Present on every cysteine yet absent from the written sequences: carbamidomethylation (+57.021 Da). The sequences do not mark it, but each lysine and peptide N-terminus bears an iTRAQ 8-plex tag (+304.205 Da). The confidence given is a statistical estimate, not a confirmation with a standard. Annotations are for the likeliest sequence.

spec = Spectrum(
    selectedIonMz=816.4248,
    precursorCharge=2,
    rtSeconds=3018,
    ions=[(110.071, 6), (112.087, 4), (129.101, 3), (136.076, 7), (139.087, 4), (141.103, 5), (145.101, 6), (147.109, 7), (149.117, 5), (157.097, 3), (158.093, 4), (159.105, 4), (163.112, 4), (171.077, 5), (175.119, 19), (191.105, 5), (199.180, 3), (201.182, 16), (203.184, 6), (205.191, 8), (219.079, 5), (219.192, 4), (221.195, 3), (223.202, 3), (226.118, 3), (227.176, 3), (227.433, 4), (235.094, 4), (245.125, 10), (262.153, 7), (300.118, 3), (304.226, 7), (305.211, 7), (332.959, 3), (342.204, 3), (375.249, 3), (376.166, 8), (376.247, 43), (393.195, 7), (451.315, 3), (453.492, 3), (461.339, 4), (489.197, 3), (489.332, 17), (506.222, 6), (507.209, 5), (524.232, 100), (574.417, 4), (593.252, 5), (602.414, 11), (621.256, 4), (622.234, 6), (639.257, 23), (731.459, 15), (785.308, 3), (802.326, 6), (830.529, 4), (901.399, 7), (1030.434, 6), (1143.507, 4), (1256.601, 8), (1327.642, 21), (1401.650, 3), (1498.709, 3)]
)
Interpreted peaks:
* 175.119 = y1
* 262.153 = y2
* 393.195 = y3
* 524.232 = y4
* 639.257 = y5
* 802.326 = y6
* 901.399 = y7
* 1030.434 = y8
* 1143.507 = y9
* 1256.601 = y10
* 376.247 = b1
* 489.332 = b2
* 602.414 = b3
* 731.459 = b4
* 830.529 = b5
* 158.093 = y1-NH3
* 245.125 = y2-NH3
* 376.166 = y3-NH3
* 506.222 = y4-H2O
* 507.209 = y4-NH3
* 621.256 = y5-H2O
* 622.234 = y5-NH3
* 785.308 = y6-NH3
* 461.339 = a2
* 574.417 = a3
* 199.180 = internal-LL-CO
* 219.079 = internal-MS
* 227.176 = internal-LL
* 342.204 = internal-LEV
* 112.087 = R-NH3 immonium
* 136.076 = Y immonium
* 305.211 = tag ion
Matches: {"ALLEVYN[Deamidated]MMSR": "99%"}
Modifications: deamidation on N7; Theoretical neutral mass: 1630.8366 Da; Mass error: -0.9 ppm; Explained intensity: 69%; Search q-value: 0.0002; Order not shown by the fragments: none

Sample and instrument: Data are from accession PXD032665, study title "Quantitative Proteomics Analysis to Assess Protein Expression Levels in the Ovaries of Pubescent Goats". Organism: Capra hircus. Conditions of this sample: strain: Anhui white goat; material: ovary; itraq mix: prepubertal and pubertal ovaries. The sample was digested using trypsin. Data acquired on Q Exactive HF.